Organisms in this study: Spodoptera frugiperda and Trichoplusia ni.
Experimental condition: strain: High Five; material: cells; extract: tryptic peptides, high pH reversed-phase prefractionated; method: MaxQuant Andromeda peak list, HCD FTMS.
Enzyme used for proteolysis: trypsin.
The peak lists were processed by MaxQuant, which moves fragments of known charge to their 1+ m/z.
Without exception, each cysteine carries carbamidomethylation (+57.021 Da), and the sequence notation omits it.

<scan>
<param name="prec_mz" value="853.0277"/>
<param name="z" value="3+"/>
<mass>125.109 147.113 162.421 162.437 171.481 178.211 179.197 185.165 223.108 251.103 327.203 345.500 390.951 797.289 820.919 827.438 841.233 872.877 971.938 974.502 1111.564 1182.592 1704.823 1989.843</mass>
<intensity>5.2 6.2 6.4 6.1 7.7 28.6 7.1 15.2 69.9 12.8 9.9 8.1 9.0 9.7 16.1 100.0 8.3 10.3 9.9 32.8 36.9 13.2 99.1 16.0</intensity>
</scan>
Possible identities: {"SYNADFDGDEM[Oxidation]NAHFPQNEIAR": 0.90}
Modified residues: oxidation on M11; Chemical formula: C108H153N31O40S; Precursor neutral mass: 2556.061 Da; Order not shown by the fragments: S1-Y2, N3-D7, G8-N12, P16-R22
Interpreted peaks: 223.108 = a2 | 251.103 = b2 | 827.438 = y7 | 872.877 = y15(2+) | 974.502 = y8 | 1111.564 = y9 | 1182.592 = y10 | 1989.843 = y17-NH3